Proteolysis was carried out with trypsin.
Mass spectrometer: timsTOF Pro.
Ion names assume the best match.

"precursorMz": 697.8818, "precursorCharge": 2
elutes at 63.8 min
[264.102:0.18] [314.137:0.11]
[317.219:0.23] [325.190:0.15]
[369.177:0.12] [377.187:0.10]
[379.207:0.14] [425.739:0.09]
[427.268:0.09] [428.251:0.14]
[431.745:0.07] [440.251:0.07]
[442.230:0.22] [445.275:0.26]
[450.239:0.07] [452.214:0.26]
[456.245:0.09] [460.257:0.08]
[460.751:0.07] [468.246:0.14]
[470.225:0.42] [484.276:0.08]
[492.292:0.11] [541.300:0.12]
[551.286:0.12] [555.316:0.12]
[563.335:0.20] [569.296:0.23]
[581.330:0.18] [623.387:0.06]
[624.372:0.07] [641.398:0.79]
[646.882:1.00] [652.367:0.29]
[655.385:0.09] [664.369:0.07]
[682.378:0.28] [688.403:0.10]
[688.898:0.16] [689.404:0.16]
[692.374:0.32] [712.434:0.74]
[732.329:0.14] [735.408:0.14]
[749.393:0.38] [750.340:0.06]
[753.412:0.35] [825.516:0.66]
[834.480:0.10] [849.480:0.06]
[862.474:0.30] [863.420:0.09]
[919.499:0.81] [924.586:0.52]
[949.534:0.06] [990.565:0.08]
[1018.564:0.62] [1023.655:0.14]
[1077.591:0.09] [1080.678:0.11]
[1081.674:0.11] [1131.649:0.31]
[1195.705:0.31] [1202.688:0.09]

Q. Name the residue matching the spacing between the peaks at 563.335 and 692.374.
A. Gap: 129.039 | Match: glutamate (E) | Residue mass: 129.043

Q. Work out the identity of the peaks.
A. 264.102 -> y2; 377.187 -> y3; 379.207 -> b4; 492.292 -> b5; 563.335 -> b6; 692.374 -> b7; 749.393 -> b8; 862.474 -> b9; 431.745 -> b9++; 919.499 -> b10; 460.257 -> b10++; 1018.564 -> b11; 1131.649 -> b12; 1202.688 -> b13; 834.480 -> a9; 990.565 -> a11

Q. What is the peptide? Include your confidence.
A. {"VAHALAEGLGVIAC[+71.0371]": 0.99}